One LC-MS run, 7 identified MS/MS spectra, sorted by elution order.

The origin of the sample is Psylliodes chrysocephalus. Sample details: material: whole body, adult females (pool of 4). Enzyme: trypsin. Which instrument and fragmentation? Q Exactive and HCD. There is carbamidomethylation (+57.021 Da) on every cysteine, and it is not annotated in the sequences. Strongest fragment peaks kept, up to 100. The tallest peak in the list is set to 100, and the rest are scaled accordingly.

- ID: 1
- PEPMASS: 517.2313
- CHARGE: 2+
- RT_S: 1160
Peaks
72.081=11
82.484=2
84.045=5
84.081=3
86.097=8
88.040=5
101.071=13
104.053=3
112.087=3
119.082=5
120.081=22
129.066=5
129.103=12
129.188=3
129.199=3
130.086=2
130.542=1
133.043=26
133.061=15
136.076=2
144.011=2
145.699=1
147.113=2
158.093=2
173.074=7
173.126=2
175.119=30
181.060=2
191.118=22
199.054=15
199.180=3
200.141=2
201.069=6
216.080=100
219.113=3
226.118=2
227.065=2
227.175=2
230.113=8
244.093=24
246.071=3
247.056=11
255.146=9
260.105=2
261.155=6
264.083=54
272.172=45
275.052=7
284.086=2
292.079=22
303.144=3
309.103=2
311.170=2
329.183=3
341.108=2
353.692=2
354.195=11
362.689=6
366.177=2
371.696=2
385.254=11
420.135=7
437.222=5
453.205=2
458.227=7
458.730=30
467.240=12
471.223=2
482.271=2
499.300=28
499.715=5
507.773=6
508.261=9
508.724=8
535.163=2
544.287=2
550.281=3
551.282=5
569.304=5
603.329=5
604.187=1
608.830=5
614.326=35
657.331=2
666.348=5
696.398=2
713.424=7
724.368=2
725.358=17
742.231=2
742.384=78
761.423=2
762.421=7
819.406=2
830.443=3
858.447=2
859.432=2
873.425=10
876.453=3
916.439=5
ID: CMQDNLPR (high, 99%)
Modifications: only the fixed ones | Cleavages seen: 7 of 7
Marked peaks: 84.045 is imm Q-NH3 | 86.097 is imm L/I | 88.040 is imm D | 101.071 is imm Q | 104.053 is imm M | 112.087 is imm R-NH3 | 133.043 is a1 | 158.093 is y1-NH3 | 175.119 is y1 | 244.093 is int QD | 255.146 is y2-NH3 | 260.105 is int MQ | 264.083 is a2 | 272.172 is y2 | 292.079 is b2 | 362.689 is y6-H2O²⁺ | 371.696 is y6²⁺ | 385.254 is y3 | 420.135 is b3 | 471.223 is int QDNL | 482.271 is y4-NH3 | 499.300 is y4 | 508.724 is precursor-NH3²⁺ | 535.163 is b4 | 614.326 is y5 | 724.368 is y6-H2O | 725.358 is y6-NH3 | 742.384 is y6 | 873.425 is y7

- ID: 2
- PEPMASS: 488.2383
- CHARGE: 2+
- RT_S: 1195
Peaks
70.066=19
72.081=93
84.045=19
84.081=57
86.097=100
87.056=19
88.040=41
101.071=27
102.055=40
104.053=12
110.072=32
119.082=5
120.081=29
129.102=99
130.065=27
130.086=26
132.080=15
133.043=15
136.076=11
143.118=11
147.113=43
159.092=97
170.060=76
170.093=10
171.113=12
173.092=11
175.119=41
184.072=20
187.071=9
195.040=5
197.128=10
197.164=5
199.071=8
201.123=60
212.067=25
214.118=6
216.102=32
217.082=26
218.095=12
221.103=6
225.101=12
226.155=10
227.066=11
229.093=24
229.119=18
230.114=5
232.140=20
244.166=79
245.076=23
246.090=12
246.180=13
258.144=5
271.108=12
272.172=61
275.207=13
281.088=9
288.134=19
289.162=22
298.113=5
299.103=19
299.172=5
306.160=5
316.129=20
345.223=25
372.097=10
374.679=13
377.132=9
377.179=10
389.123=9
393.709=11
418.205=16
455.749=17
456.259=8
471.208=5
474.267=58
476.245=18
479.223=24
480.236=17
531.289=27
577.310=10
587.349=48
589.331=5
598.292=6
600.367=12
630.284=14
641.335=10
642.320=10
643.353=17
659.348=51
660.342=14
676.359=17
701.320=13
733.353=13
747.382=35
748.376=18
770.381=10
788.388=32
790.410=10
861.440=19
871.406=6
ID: NNCIELGR (high, 99%)
Modifications: only the fixed ones | Cleavages seen: 6 of 7
Marked peaks: 84.045 is imm E-H2O | 86.097 is imm L/I | 87.056 is a1 | 102.055 is imm E | 133.043 is imm C(cam) | 175.119 is y1 | 212.067 is b2-NH3 | 229.093 is b2 | 232.140 is y2 | 345.223 is y3 | 372.097 is b3-NH3 | 389.123 is b3 | 456.259 is y4-H2O | 474.267 is y4 | 587.349 is y5 | 747.382 is y6
Probably co-isolated: IGQSIVSDR (2+, m/z 487.77): 171.113 is b2 | 299.172 is b3 | 377.179 is y3 | 476.245 is y4 | 589.331 is y5 | 676.359 is y6 | 861.440 is y8

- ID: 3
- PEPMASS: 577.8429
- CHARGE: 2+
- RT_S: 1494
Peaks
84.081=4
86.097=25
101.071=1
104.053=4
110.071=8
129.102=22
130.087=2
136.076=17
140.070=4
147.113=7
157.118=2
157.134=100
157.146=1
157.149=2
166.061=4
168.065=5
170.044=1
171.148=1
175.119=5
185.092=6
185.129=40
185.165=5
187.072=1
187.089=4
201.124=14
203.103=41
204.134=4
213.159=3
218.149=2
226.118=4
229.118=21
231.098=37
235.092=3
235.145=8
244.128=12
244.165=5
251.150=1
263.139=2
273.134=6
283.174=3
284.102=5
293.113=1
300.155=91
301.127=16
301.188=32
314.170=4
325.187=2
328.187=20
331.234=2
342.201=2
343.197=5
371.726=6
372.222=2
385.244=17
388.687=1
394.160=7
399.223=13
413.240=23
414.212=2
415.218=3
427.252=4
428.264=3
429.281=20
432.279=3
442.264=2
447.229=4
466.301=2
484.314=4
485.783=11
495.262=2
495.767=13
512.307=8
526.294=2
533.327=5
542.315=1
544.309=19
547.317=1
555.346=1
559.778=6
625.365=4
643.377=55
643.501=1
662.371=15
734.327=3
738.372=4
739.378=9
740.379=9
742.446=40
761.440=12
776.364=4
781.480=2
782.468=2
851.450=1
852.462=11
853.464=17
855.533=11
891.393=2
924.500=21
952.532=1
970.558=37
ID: AIDLVVDKPGK (high, 99%)
Modifications: none | Cleavages seen: 9 of 10
Marked peaks: 84.081 is imm K-NH3 | 86.097 is imm L/I | 129.102 is y1-H2O | 130.087 is y1-NH3 | 147.113 is y1 | 157.134 is a2 | 185.129 is b2 | 185.165 is int LV-CO | 201.124 is int ID-CO | 204.134 is y2 | 213.159 is int LV | 229.118 is int ID | 244.128 is int DK | 283.174 is y3-H2O | 300.155 is b3 | 301.188 is y3 | 314.170 is int VVD | 328.187 is int DLV | 342.201 is int IDL | 343.197 is int VDK | 371.726 is y7²⁺ | 385.244 is a4 | 413.240 is b4 | 427.252 is int DLVV | 428.264 is y8²⁺ | 429.281 is y4 | 442.264 is int VVDK | 484.314 is a5 | 485.783 is y9²⁺ | 512.307 is b5 | 526.294 is y5-H2O | 544.309 is y5 | 625.365 is y6-H2O | 643.377 is y6 | 742.446 is y7 | 855.533 is y8 | 970.558 is y9

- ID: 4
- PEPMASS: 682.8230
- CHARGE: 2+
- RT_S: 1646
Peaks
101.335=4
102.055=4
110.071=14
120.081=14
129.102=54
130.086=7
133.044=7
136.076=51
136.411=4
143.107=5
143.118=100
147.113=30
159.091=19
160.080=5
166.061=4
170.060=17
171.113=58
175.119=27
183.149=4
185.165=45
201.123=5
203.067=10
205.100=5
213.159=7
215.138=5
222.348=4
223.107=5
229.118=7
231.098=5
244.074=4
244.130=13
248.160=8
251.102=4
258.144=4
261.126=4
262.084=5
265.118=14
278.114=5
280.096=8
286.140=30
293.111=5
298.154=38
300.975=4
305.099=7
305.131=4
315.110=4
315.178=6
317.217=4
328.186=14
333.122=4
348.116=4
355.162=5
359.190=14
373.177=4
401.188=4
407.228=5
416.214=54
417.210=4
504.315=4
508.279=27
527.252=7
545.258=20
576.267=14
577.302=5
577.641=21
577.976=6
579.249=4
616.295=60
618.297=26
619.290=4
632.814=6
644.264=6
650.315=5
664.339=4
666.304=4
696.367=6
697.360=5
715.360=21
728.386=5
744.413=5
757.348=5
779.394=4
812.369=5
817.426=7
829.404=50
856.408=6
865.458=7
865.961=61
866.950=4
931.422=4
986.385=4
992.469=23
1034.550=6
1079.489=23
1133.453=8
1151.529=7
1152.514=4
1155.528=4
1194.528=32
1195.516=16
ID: GLDSYNVAEGPDK (high, 99%)
Modifications: none | Cleavages seen: 10 of 12
Marked peaks: 102.055 is imm E | 129.102 is y1-H2O | 130.086 is y1-NH3 | 136.076 is imm Y | 143.118 is a2 | 147.113 is y1 | 171.113 is b2 | 201.123 is int LD-CO | 203.067 is int DS | 223.107 is int SY-CO | 229.118 is int LD | 244.130 is y2-H2O | 251.102 is int SY | 258.144 is a3 | 278.114 is int YN | 286.140 is b3 | 355.162 is b4-H2O | 359.190 is y3 | 416.214 is y4 | 527.252 is y5-H2O | 545.258 is y5 | 616.295 is y6 | 715.360 is y7 | 829.404 is y8 | 931.422 is b9-H2O | 992.469 is y9 | 1194.528 is y11

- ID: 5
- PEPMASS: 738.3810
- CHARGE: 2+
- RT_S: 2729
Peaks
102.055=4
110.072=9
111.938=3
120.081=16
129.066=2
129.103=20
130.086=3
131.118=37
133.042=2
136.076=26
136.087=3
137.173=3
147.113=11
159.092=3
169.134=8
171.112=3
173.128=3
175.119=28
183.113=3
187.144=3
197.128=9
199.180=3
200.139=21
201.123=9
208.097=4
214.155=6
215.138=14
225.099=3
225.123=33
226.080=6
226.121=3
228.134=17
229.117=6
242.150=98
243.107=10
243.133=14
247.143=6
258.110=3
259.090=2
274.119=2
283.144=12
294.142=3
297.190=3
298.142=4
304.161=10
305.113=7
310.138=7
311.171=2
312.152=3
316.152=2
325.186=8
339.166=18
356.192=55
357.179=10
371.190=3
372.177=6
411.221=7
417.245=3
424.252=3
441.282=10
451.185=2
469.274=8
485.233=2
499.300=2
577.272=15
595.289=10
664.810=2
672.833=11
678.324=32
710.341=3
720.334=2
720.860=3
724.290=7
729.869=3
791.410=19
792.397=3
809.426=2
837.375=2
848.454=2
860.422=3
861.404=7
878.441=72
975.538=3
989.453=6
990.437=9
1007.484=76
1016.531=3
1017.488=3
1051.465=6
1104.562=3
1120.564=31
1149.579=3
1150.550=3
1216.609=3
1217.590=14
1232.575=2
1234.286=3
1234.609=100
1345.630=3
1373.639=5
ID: LQNLESLTCIER (high, 99%)
Modifications: only the fixed ones | Cleavages seen: 10 of 11
Marked peaks: 102.055 is imm E | 133.042 is imm C(cam) | 173.128 is int SL-CO | 175.119 is y1 | 183.113 is int SL-H2O | 187.144 is int LT-CO | 197.128 is int LT-H2O | 200.139 is int NL-CO | 201.123 is int SL | 214.155 is a2 | 215.138 is int LT | 225.123 is b2-NH3 | 228.134 is int NL | 242.150 is b2 | 243.107 is int QN | 243.133 is int LE | 274.119 is int CI | 304.161 is y2 | 339.166 is b3-NH3 | 356.192 is b3 | 357.179 is int NLE | 417.245 is y3 | 441.282 is a4 | 469.274 is b4 | 485.233 is int QNLE | 577.272 is y4 | 672.833 is y11-H2O²⁺ | 678.324 is y5 | 729.869 is precursor-NH3²⁺ | 791.410 is y6 | 860.422 is y7-H2O | 861.404 is y7-NH3 | 878.441 is y7 | 1007.484 is y8 | 1120.564 is y9 | 1216.609 is y10-H2O | 1217.590 is y10-NH3 | 1234.609 is y10 | 1345.630 is y11-NH3

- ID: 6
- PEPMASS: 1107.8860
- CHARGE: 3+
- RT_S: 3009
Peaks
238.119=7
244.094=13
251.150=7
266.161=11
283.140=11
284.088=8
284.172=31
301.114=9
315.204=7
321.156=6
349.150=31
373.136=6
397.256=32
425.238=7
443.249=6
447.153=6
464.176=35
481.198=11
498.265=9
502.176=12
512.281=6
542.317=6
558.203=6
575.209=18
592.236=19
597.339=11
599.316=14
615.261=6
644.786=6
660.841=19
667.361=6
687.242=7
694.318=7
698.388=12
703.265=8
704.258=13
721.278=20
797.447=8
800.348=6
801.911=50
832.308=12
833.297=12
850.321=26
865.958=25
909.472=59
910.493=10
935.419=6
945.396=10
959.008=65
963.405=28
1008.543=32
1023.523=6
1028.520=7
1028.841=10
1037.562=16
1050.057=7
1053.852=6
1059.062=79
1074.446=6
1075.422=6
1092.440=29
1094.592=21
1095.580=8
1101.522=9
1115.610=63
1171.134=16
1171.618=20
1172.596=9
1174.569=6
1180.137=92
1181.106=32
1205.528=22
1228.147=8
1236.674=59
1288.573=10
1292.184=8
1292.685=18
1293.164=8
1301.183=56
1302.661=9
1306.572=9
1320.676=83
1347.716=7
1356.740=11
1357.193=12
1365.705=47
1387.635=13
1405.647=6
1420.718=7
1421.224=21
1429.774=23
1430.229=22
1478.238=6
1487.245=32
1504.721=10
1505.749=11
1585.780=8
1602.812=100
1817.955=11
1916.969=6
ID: YGQDQEEIEITVVSKPGQPEGPLEVSDIHK (high, 99%)
Modifications: none | Cleavages seen: 22 of 29
Marked peaks: 244.094 is int QD | 251.150 is int IH | 266.161 is y2-H2O | 283.140 is int PGQ | 284.172 is y2 | 301.114 is int GQD | 315.204 is int VSK | 321.156 is a3 | 349.150 is b3 | 373.136 is int DQE | 397.256 is y3 | 443.249 is int EITV | 447.153 is b4-NH3 | 464.176 is b4 | 502.176 is int DQEE | 512.281 is y4 | 575.209 is b5-NH3 | 592.236 is b5 | 599.316 is y5 | 660.841 is y12²⁺ | 698.388 is y6 | 703.265 is b6-H2O | 704.258 is b6-NH3 | 721.278 is b6 | 801.911 is y15²⁺ | 832.308 is b7-H2O | 833.297 is b7-NH3 | 850.321 is b7 | 865.958 is y16²⁺ | 909.472 is y17²⁺ | 945.396 is b8-H2O | 959.008 is y18²⁺ | 963.405 is b8 | 1008.543 is y19²⁺ | 1037.562 is y9 | 1050.057 is y20-H2O²⁺ | 1059.062 is y20²⁺ | 1074.446 is b9-H2O | 1075.422 is b9-NH3 | 1092.440 is b9 | 1094.592 is y10 | 1115.610 is y21²⁺ | 1171.134 is y22-H2O²⁺ | 1171.618 is y22-NH3²⁺ | 1180.137 is y22²⁺ | 1205.528 is b10 | 1228.147 is y23-NH3²⁺ | 1236.674 is y23²⁺ | 1288.573 is b11-H2O | 1292.184 is y24-H2O²⁺ | 1292.685 is y24-NH3²⁺ | 1301.183 is y24²⁺ | 1302.661 is y12-H2O | 1306.572 is b11 | 1320.676 is y12 | 1357.193 is y25-NH3²⁺ | 1365.705 is y25²⁺ | 1387.635 is b12-H2O | 1405.647 is b12 | 1420.718 is y26-H2O²⁺ | 1421.224 is y26-NH3²⁺ | 1478.238 is y27-H2O²⁺ | 1487.245 is y27²⁺ | 1504.721 is b13 | 1505.749 is y14 | 1585.780 is y15-NH3 | 1602.812 is y15 | 1817.955 is y17

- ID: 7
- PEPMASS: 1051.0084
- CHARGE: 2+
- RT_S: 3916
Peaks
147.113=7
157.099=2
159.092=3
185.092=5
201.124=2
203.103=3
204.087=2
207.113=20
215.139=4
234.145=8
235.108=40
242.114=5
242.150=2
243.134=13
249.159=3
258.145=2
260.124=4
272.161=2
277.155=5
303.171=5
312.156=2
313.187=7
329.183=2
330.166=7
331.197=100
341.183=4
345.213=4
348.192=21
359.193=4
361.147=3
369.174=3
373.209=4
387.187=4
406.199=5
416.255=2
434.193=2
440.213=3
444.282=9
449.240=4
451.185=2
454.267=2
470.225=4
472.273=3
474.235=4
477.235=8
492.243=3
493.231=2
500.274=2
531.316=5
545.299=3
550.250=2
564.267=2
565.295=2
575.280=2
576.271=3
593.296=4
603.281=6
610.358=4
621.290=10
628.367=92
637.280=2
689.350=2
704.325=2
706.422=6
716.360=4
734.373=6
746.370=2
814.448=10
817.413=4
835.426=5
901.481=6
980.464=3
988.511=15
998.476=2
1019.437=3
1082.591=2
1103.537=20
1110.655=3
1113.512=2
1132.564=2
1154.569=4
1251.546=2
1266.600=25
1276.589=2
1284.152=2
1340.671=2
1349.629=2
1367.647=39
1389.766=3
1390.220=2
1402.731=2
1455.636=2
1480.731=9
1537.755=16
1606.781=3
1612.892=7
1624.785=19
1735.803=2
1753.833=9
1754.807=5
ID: AYLESGLTYDSSWPSLPSK (high, 99%)
Modifications: none | Cleavages seen: 17 of 18
Marked peaks: 147.113 is y1 | 157.099 is int PS-CO | 159.092 is imm W | 185.092 is int PS | 201.124 is int SL | 207.113 is a2 | 215.139 is int LT | 234.145 is y2 | 235.108 is b2 | 243.134 is int LE | 249.159 is int YL-CO | 258.145 is int SGL | 272.161 is int GLT | 277.155 is int YL | 312.156 is int LES-H2O | 313.187 is y3-H2O | 330.166 is int LES | 331.197 is y3 | 348.192 is b3 | 359.193 is int SGLT | 387.187 is int LESG | 406.199 is int YLE | 444.282 is y4 | 449.240 is a4 | 477.235 is b4 | 493.231 is int YLES | 531.316 is y5 | 564.267 is b5 | 593.296 is a6 | 603.281 is b6-H2O | 610.358 is y6-H2O | 621.290 is b6 | 628.367 is y6 | 716.360 is b7-H2O | 734.373 is b7 | 814.448 is y7 | 817.413 is b8-H2O | 835.426 is b8 | 901.481 is y8 | 980.464 is b9-H2O | 988.511 is y9 | 998.476 is b9 | 1103.537 is y10 | 1113.512 is b10 | 1266.600 is y11 | 1349.629 is y12-H2O | 1367.647 is y12 | 1455.636 is b13-H2O | 1480.731 is y13 | 1537.755 is y14 | 1606.781 is y15-H2O | 1624.785 is y15 | 1735.803 is y16-H2O | 1753.833 is y16